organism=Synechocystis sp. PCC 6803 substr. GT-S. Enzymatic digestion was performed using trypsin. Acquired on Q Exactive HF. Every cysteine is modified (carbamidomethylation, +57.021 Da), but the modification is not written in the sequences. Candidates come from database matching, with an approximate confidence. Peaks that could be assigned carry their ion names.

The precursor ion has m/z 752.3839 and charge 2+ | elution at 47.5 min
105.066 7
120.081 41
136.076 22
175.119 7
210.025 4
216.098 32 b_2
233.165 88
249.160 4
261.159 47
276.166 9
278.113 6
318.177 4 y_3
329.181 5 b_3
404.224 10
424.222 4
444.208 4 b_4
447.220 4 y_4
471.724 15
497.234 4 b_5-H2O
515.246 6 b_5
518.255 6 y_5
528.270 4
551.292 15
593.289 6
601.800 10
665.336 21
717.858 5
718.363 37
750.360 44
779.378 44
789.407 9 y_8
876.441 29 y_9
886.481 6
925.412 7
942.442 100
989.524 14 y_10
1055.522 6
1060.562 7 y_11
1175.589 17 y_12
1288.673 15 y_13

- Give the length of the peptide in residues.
  Its length is 15 residues.

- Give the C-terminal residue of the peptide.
  K (lysine).

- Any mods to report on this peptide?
  No, there is none to report.

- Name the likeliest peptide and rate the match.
  SQLDALSATVAEGNK
Reliability: 0.99

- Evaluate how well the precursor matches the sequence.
  Calculation gives m/z 752.3861, hence an error of -2.9 ppm.

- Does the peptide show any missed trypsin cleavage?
  Zero.

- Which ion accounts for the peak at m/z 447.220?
  m/z 447.220 represents y_4, namely the last 4 residues (EGNK), charge 1+.